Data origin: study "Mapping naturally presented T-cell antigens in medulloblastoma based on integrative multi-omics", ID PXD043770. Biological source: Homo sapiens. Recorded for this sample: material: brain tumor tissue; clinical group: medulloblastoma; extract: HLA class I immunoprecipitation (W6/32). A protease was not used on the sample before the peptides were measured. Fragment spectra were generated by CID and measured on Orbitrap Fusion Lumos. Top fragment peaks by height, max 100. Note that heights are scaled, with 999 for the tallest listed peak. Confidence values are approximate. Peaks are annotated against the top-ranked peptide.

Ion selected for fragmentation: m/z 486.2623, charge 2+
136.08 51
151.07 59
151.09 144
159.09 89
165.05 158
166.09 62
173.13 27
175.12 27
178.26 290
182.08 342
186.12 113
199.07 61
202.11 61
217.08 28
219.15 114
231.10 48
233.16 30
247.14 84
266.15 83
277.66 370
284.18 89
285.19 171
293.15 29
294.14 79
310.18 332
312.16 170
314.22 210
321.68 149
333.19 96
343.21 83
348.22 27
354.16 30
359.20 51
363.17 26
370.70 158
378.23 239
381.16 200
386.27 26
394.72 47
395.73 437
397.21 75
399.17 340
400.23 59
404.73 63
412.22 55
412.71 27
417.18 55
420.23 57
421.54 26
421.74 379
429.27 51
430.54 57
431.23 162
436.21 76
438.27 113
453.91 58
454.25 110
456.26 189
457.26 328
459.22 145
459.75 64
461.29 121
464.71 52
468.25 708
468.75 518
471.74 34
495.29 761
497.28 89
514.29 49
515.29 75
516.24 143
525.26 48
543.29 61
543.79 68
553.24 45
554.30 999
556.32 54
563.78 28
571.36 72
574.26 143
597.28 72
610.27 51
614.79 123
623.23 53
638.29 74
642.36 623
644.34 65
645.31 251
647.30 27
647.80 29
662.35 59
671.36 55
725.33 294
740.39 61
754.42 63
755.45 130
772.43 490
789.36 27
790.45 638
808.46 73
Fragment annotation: 182.08 is y1 +Y, 310.18 is y2 +K, 438.27 is y3 +K, 495.29 is y4 +G, 642.36 is y5 +F, 321.68 is y5²⁺, 755.45 is y6 +L, 378.23 is y6²⁺, 421.74 is y7²⁺ +S, 217.08 is b2 +ES, 662.35 is b6, 790.45 is b7 +K, 395.73 is b7²⁺, 293.15 is y2-NH3, 199.07 is b2-H2O, 312.16 is b3-H2O, 459.22 is b4-H2O, 516.24 is b5-H2O, 644.34 is b6-H2O, 772.43 is b7-H2O, 314.22 is int GKK, 333.19 is int FGK, 461.29 is int FGKK, 136.08 is imm(Y)
Candidate: ESLFGKKY
Posterior probability: 0.99
Mods: none
Elemental formula: C46H70N10O13
Mass error: -2.4 ppm
Intensity explained: 40%
Protein's organism: Homo sapiens